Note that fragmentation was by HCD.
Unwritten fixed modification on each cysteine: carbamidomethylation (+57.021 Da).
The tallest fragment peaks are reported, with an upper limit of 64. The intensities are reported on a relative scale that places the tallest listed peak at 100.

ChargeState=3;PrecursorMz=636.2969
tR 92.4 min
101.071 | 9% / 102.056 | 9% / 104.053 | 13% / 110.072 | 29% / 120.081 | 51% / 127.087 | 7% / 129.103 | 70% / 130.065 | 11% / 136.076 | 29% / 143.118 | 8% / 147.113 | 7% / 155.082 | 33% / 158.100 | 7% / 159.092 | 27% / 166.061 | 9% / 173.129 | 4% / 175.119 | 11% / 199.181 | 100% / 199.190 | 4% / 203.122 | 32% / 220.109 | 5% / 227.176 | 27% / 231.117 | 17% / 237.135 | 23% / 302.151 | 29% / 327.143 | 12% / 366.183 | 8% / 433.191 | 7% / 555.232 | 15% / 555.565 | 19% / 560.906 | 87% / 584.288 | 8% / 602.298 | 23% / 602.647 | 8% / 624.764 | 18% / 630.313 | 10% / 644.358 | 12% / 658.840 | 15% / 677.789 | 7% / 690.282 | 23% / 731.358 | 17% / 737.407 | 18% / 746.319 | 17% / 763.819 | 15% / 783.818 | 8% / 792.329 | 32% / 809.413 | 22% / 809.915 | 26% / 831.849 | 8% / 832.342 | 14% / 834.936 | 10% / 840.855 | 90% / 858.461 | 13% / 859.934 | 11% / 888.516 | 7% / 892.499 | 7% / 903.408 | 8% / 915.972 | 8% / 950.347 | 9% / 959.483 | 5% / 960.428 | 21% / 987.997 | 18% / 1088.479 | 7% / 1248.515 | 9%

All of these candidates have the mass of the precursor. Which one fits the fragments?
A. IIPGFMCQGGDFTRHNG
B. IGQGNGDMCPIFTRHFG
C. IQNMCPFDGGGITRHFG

A

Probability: 99%
Marked peaks:
327.143  y3
584.288  y5
731.358  y6
366.183  y6^2+
903.408  y8
960.428  y9
1088.479  y10
1248.515  y11
624.764  y11^2+
690.282  y12^2+
763.819  y13^2+
792.329  y14^2+
840.855  y15^2+
560.906  y15^3+
227.176  b2
783.818  y14-NH3^2+
831.849  y15-H2O^2+
832.342  y15-NH3^2+
199.181  a2
127.087  int(PG-CO)
155.082  int(PG)
302.151  int(PGF)
433.191  int(PGFM)
101.071  imm(Q)
104.053  imm(M)
110.072  imm(H)
120.081  imm(F)